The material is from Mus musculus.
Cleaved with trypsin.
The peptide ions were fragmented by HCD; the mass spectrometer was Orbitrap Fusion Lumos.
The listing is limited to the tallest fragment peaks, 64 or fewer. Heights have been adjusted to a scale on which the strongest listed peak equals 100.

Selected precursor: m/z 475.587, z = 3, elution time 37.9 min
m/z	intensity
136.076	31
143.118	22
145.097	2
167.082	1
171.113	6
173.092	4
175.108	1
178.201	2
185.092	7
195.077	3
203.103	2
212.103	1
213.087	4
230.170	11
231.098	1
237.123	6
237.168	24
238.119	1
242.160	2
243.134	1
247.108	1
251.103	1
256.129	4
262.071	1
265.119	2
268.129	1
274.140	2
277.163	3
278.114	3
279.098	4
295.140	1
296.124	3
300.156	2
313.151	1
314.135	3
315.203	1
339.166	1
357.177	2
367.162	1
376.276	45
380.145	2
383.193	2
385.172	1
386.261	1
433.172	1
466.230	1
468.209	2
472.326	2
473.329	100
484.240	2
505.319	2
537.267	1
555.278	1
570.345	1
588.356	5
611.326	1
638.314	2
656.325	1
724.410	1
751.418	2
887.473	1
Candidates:
1. GLETTATYDPK(tmt), probability 99%
Elemental formula: C60[13C]4H102N13[15N]O22
Calculated monoisotopic mass: 1423.7398 Da
Share of listed intensity explained: 86%
Cleavages seen: 6 of 10
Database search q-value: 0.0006
Neutral mass: 1423.739 Da
Order taken from the database: G1-L2, T4-T7
What each peak is: 473.329 -> y2 | 376.276 -> y1 | 136.076 -> immonium Y | 237.168 -> y2++ | 143.118 -> a2 | 230.170 -> intact tag | 185.092 -> DP-CO internal | 237.123 -> TY-CO internal | 171.113 -> b2 | 588.356 -> y3 | 213.087 -> DP internal | 279.098 -> YD internal | 256.129 -> TTA-H2O internal | 173.092 -> TA internal | 380.145 -> TYD internal | 145.097 -> TA-CO internal | 203.103 -> TT internal | 484.240 -> b5-H2O | 274.140 -> TTA internal | 300.156 -> b3 | 751.418 -> y4 | 383.193 -> b4-H2O | 265.119 -> TY internal | 555.278 -> b6-H2O | 656.325 -> b7-H2O | 231.098 -> ET internal | 243.134 -> LE internal | 175.108 -> TT-CO internal | 570.345 -> y3-H2O | 251.103 -> YD-CO internal | 247.108 -> TY-H2O internal